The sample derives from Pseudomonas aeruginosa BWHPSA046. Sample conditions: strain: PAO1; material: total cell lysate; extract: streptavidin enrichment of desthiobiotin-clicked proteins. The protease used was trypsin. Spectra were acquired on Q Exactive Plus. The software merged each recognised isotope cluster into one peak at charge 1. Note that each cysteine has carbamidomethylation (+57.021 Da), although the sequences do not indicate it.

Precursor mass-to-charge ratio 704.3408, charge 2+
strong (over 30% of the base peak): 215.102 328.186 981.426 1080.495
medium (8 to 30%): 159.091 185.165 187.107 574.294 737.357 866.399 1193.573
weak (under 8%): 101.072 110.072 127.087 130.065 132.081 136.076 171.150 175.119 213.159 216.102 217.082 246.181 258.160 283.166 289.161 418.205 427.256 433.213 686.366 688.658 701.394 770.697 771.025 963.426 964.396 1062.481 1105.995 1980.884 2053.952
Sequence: DVLVN[Deamidated]EYGVEGGR
Estimated confidence: 0.99
Other contenders: n/a
Calculated mass: 1406.6678 Da | Precursor mass error: -0.5 ppm | Intensity explained: 81% | Bonds covered: 9 of 12 | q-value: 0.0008 | From protein: Outer membrane porin F (oprF, P13794) | Residues: 302-314 | Organism: Pseudomonas aeruginosa | Observed mass: 1406.667 Da
Labelled peaks: 981.426: y9; 215.102: b2; 1080.495: y10; 328.186: b3; 737.357: y7; 187.107: a2; 866.399: y8; 574.294: y6; 185.165: internal-VL-CO; 1193.573: y11; 213.159: internal-VL; 289.161: y3; 175.119: y1; 418.205: y4; 427.256: b4; 964.396: y9-NH3; 136.076: immonium Y; 1062.481: y10-H2O